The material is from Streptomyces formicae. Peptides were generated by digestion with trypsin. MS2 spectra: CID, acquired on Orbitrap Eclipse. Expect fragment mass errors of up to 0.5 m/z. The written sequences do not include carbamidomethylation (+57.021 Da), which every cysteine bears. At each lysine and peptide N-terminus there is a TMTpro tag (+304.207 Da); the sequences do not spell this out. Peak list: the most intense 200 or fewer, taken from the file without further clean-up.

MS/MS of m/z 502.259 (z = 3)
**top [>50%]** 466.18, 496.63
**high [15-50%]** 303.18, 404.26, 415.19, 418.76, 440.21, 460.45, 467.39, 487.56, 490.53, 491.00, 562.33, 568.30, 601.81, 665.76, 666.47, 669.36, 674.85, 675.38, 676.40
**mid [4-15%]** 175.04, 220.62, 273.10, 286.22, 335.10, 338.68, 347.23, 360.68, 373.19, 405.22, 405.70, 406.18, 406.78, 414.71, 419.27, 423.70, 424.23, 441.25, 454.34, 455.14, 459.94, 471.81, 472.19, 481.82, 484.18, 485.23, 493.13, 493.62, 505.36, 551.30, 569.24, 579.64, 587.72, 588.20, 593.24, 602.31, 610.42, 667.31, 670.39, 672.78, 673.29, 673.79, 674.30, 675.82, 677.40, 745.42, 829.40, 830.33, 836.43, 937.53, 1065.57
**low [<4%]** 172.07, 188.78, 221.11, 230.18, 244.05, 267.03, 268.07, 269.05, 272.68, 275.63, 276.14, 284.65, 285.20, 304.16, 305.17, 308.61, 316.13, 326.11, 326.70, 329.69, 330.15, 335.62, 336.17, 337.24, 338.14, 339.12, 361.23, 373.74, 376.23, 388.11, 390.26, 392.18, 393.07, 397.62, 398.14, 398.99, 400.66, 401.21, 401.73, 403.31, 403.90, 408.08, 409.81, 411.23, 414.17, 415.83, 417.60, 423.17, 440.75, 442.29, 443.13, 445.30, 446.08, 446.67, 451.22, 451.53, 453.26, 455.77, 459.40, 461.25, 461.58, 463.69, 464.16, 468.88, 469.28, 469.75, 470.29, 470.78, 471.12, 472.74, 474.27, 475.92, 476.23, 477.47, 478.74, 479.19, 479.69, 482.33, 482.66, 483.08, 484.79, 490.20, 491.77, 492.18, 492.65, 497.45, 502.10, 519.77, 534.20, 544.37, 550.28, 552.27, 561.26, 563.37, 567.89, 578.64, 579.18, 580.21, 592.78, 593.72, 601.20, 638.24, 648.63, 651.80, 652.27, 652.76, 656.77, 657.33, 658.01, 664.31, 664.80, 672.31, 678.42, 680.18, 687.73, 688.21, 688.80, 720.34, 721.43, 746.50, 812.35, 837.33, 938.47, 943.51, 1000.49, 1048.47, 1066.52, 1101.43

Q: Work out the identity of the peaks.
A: 175.04 y1+, 303.18 y2+, 440.21 y3+, 568.30 y4+, 669.36 y5+, 829.40 y6+, 415.19 y6++, 472.19 y7++, 1101.43 y9+, 404.26 b1+, 505.36 b2+, 562.33 b3+, 676.40 b4+, 836.43 b5+, 418.76 b5++, 937.53 b6+, 1065.57 b7+, 601.81 b8++, 665.76 b9++, 423.17 y3-NH3+, 460.45 b6-H2O++, 551.30 y9++ or y4-NH3+, 496.63 precursor-H2O+++, 405.22 b1+ 13C, 563.37 b3+ 13C, 569.24 y4+ 13C, 670.39 y5+ 13C, 677.40 b4+ 13C, 830.33 y6+ 13C, 837.33 b5+ 13C, 938.47 b6+ 13C, 1066.52 b7+ 13C

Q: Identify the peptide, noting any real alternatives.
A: VTGNCTQHQR
Confidence in the match: very strong, 99%
Runners-up: none

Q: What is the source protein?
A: Small ribosomal subunit protein bS18 (rpsR, A0A291QC60), residues 47 to 56.

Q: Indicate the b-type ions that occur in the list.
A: b1, b2, b3, b4, b5, b6, b7, b8 and b9.

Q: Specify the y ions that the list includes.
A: y1, y2, y3, y4, y5, y6, y7 and y9.

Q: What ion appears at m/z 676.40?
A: It is b4+ at m/z 676.40: the first 4 residues (VTGN), charge 1+.